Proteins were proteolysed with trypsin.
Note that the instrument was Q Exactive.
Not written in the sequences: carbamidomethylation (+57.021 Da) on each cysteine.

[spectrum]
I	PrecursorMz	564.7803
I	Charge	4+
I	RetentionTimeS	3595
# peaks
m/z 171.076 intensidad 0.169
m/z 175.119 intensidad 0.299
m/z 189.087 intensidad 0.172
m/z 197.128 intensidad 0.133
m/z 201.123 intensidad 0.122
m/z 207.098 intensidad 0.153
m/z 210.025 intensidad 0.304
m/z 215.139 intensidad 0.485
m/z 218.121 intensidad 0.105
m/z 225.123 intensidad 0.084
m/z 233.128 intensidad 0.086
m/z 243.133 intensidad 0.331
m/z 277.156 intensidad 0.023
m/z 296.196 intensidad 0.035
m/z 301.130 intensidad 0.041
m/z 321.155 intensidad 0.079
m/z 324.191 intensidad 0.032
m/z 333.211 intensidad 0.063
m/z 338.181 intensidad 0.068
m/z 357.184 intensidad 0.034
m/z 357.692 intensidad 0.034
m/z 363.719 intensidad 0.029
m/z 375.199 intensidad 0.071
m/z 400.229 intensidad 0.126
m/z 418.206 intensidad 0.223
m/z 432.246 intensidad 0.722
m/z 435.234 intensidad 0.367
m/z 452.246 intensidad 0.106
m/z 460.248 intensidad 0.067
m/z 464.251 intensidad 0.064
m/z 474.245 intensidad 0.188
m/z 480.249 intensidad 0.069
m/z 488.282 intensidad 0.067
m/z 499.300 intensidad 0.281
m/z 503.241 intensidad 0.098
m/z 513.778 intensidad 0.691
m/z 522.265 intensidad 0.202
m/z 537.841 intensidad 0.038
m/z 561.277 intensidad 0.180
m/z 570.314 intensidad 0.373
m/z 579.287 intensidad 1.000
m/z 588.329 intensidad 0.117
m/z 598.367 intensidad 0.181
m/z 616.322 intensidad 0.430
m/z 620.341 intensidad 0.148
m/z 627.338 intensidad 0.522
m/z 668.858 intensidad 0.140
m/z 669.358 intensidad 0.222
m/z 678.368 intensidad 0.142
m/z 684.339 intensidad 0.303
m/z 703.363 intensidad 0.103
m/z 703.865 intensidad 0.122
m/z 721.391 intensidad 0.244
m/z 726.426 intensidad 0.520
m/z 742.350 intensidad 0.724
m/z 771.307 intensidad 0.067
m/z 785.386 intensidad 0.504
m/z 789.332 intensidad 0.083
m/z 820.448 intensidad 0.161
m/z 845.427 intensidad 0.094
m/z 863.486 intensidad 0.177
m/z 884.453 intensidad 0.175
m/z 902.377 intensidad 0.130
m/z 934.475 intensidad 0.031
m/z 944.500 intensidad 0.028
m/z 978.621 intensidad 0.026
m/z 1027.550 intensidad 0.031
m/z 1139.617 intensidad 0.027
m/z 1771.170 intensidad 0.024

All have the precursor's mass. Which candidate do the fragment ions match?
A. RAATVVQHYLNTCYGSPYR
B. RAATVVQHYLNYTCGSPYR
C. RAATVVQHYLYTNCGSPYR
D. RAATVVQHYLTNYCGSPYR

A: RAATVVQHYLNTCYGSPYR.

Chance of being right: 99%
Assigned peaks: 579.287: y5, 742.350: y6, 432.246: b8++, 513.778: b9++, 627.338: b11++, 726.426: b7, 570.314: b10++, 435.234: y3, 175.119: y1, 499.300: b5, 418.206: y3-NH3, 669.358: b12-NH3++, 522.265: y4, 598.367: b6, 561.277: y5-H2O, 863.486: b8, 668.858: b12-H2O++, 902.377: y7, 400.229: b4, 201.123: int TV, 452.246: b12+++, 218.121: y3++, 321.155: y2-NH3, 338.181: y2, 301.130: int HY, 363.719: b7++, 1139.617: b10, 277.156: int YL